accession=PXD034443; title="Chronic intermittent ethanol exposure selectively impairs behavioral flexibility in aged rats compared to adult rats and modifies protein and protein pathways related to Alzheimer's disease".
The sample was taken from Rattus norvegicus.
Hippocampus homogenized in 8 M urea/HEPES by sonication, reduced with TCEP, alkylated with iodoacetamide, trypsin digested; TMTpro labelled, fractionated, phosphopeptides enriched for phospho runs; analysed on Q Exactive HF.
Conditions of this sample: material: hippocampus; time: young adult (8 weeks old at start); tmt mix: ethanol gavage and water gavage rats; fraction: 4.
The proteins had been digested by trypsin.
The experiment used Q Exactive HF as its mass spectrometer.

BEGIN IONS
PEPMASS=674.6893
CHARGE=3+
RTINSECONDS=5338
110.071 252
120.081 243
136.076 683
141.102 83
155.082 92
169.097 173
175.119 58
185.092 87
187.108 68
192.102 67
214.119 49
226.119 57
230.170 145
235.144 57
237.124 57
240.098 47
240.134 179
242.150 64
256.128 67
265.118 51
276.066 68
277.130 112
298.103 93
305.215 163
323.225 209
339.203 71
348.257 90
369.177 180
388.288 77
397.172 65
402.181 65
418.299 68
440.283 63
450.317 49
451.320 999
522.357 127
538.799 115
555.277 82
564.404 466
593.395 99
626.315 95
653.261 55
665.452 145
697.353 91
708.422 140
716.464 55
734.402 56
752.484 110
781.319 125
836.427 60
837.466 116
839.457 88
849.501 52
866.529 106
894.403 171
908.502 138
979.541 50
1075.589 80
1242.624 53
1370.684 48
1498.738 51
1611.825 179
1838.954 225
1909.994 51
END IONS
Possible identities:
1. YTDC(+57.02)LQLYVNSTLK(+304.21) [99%]
Calculated mass: 2021.0464 Da | Precursor error: -0.2 ppm | Taxon: Rattus norvegicus
Fragment annotation:
451.320: y1
564.404: y2
665.452: y3
752.484: y4
866.529: y5
265.118: b2
653.261: b5
781.319: b6
894.403: b7
849.501: y5-NH3
237.124: a2
402.181: internal-C(+57.02)LQ
136.076: imm. Y
305.215: intact tag